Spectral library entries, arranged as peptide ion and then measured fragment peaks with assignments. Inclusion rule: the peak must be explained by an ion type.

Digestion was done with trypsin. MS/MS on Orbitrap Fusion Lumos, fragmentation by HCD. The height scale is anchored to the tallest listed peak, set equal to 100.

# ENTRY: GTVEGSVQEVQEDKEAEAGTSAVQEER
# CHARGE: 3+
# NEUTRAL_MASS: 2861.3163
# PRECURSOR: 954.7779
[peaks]
175.118; 14 "y1"
229.117; 11 "internal VE"
240.134; 54 "b3-H2O"
286.141; 11 "internal VEG"
304.160; 23 "y2"
339.167; 9 "internal VQE-H2O"
355.160; 12 "internal EDK-H2O"
357.176; 24 "internal VQE"
369.175; 10 "b4-H2O"
373.171; 9 "internal EDK"
387.185; 9 "b4"
501.230; 18 "internal QEDK"
513.230; 11 "b6-H2O"
561.262; 32 "y4"
660.326; 20 "y5"
731.366; 21 "y6"
752.866; 12 "y14++"
800.383; 10 "y7-H2O"
818.400; 37 "y7"
919.446; 26 "y8"
930.421; 17 "y17-NH3++"
976.467; 100 "y9"
988.463; 11 "y18++"
1047.504; 75 "y10"
1052.978; 12 "y19++"
1108.007; 17 "y20-H2O++"
1108.507; 32 "y20-NH3++"
1117.007; 15 "y20++"
1117.512; 24 "y20++ 13C"
1158.534; 16 "y11-H2O"
1166.544; 23 "y21++"
1176.548; 30 "y11"
1210.068; 11 "y22++"
1210.561; 19 "y22++ 13C"
1229.567; 32 "y12-H2O"
1238.573; 43 "y23++"
1247.583; 38 "y12"
1294.094; 12 "y24-H2O++"
1294.592; 21 "y24-NH3++"
1303.097; 26 "y24++"
1376.626; 29 "y13"
1504.708; 15 "y14"
1619.747; 14 "y15"
1748.800; 14 "y16"
END
Estimated confidence: 99%

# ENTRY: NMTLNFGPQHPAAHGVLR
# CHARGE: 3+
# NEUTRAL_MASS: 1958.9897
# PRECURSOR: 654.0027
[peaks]
175.119; 26 "y1"
218.095; 36 "a2"
246.090; 36 "b2"
329.126; 32 "b3-H2O"
591.828; 23 "y11++"
592.331; 33 "y11++ 13C"
620.338; 61 "y12++"
693.873; 43 "y13++"
750.892; 72 "y14++"
807.434; 27 "y15++"
807.935; 47 "y15++ 13C"
820.477; 98 "y8"
857.961; 54 "y16++"
858.462; 100 "y16++ 13C"
END
Estimated confidence: 99%

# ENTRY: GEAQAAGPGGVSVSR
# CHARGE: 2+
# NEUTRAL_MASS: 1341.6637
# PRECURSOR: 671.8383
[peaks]
129.066; 2 "internal AG"
159.076; 8 "a2"
175.119; 5 "y1"
187.071; 17 "b2"
200.102; 16 "internal AQ"
258.108; 20 "b3"
262.151; 8 "y2"
271.139; 8 "internal AQA"
311.134; 9 "internal EAQ-H2O"
329.145; 10 "internal EAQ"
361.219; 3 "y3"
368.156; 5 "b4-H2O"
369.140; 2 "b4-NH3"
386.166; 9 "b4"
400.182; 2 "internal EAQA"
429.208; 4 "a5"
439.193; 5 "b5-H2O"
440.177; 10 "b5-NH3"
448.250; 11 "y4"
457.203; 11 "b5"
510.230; 2 "b6-H2O"
528.241; 8 "b6"
534.283; 5 "y12-H2O++"
534.783; 5 "y12-H2O++ 13C"
547.322; 2 "y5"
578.806; 2 "y13++"
585.262; 5 "b7"
604.342; 5 "y6"
661.363; 4 "y7"
662.834; 3 "parent-H2O++"
758.414; 47 "y8"
815.435; 100 "y9"
886.472; 71 "y10"
957.509; 61 "y11"
1068.547; 2 "y12-NH3"
1085.561; 4 "y12"
END
Estimated confidence: 99%